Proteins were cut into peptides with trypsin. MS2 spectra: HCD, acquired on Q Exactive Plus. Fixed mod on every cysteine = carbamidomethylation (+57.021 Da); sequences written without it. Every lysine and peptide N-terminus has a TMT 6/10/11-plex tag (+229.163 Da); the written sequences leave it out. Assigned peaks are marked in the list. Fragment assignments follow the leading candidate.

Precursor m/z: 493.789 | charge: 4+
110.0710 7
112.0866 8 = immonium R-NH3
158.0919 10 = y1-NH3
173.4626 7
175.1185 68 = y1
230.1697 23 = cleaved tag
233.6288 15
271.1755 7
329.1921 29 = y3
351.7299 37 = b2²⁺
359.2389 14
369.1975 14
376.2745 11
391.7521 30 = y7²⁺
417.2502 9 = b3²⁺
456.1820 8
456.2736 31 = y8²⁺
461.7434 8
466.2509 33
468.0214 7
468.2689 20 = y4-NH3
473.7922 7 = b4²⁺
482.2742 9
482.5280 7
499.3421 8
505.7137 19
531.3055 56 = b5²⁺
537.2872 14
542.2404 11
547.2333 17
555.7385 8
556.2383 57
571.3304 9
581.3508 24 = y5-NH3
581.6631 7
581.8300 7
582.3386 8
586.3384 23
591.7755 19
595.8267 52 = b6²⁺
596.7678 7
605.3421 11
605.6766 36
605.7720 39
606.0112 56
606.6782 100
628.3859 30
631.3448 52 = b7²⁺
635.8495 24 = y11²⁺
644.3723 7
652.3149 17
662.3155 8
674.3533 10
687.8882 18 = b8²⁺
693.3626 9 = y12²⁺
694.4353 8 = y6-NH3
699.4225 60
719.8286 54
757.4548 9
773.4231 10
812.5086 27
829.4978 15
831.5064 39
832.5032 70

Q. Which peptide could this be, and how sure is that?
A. KDMIDEALLRPGR
Estimated confidence: 99%

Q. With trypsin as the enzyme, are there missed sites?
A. It contains 1, located after K1.

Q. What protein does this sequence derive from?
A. Vesicular-fusion protein SEC18 (CTHT_0006660, G0RYH0, Chaetomium thermophilum), residues 503 to 515.

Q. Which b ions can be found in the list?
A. b2, b3, b4, b5, b6, b7 and b8.